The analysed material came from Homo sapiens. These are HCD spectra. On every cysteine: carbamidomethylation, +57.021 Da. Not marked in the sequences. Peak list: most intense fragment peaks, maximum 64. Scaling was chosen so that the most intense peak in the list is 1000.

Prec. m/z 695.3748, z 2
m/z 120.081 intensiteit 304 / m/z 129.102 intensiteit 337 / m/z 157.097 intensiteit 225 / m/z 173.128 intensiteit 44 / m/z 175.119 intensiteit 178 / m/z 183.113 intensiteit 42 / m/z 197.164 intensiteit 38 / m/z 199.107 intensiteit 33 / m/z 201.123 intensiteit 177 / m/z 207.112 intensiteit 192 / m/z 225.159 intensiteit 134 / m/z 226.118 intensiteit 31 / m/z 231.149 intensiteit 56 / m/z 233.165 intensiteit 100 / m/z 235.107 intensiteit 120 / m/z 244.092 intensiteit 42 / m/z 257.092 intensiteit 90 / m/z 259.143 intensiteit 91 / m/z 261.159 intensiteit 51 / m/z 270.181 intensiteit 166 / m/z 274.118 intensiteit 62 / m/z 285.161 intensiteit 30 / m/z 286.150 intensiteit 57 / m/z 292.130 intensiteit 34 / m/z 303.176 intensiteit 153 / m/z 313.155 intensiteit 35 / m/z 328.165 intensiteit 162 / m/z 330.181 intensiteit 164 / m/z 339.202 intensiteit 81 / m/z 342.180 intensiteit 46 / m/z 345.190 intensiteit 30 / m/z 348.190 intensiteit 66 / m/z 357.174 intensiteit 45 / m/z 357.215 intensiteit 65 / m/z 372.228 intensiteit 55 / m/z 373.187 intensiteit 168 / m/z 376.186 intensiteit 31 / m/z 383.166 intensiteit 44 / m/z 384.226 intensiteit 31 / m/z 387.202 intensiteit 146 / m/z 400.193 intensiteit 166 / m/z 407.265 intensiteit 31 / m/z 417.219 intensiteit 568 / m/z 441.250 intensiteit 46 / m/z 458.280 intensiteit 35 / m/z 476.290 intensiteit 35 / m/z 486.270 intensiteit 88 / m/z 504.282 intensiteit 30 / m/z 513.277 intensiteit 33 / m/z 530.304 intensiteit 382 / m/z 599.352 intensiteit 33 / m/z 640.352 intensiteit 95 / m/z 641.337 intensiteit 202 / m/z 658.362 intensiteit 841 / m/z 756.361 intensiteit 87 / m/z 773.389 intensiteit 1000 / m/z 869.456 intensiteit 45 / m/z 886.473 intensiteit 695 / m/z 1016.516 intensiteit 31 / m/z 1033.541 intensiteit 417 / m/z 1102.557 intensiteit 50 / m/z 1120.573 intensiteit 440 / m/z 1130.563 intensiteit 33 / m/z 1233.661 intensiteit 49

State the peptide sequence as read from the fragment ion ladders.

The precursor appears at m/z 695.3748 with charge 2+; its neutral mass is 1388.735 Da.

y fragments, read from the C-terminus, starting with one water and one proton (19.018):
y1 175.119: +156.101 = R
y2 303.176: +128.057 = Q
y3 417.219: +114.043 = N
y4 530.304: +113.085 = L/I
y5 658.362: +128.058 = Q
y6 773.389: +115.027 = D
y7 886.473: +113.084 = L/I
y8 1033.541: +147.068 = F
y9 1120.573: +87.032 = S
y10 1233.661: +113.088 = L/I
Interval from the last y ion to the full peptide (MH+): 156.08 = a gap (could be R, or G + V, in either order)

b fragments, read from the N-terminus, starting with one proton (1.007):
b 157.097: +156.090 = a gap (could be R, or G + V, in either order)
b 270.181: +113.084 = L/I
b 357.215: +87.034 = S
b 504.282: +147.067 = F

These steps get as far as (156.090 Da)LSFLDQLNQR, leaving the gaps open. Read L as L or I.

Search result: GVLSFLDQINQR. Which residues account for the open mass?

- GV: calculated 156.090, observed 156.090
The whole peptide comes to 1388.741 Da, against 1388.735 measured.

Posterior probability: 99%
Ions assigned: [(773.389, "y6"), (658.362, "y5"), (886.473, "y7"), (417.219, "y3"), (1120.573, "y9"), (1033.541, "y8"), (530.304, "y4"), (129.102, "a2"), (120.081, "immonium F"), (157.097, "b2"), (641.337, "y5-NH3"), (207.112, "internal SF-CO"), (175.119, "y1"), (201.123, "internal LS"), (270.181, "b3"), (400.193, "y3-NH3"), (330.181, "internal LSF-H2O"), (303.176, "y2"), (387.202, "y6 2+"), (235.107, "internal SF"), (233.165, "internal FL-CO"), (486.270, "b5-H2O"), (756.361, "y6-NH3"), (339.202, "b4-H2O"), (348.190, "internal LSF"), (357.215, "b4"), (286.150, "y2-NH3"), (261.159, "internal FL"), (1102.557, "y9-H2O"), (1233.661, "y10"), (357.174, "internal LDQ"), (173.128, "internal LS-CO"), (183.113, "internal LS-H2O"), (244.092, "internal DQ"), (476.290, "a5"), (513.277, "y4-NH3"), (599.352, "b6-H2O"), (1016.516, "y8-NH3"), (376.186, "internal FLD"), (504.282, "b5")]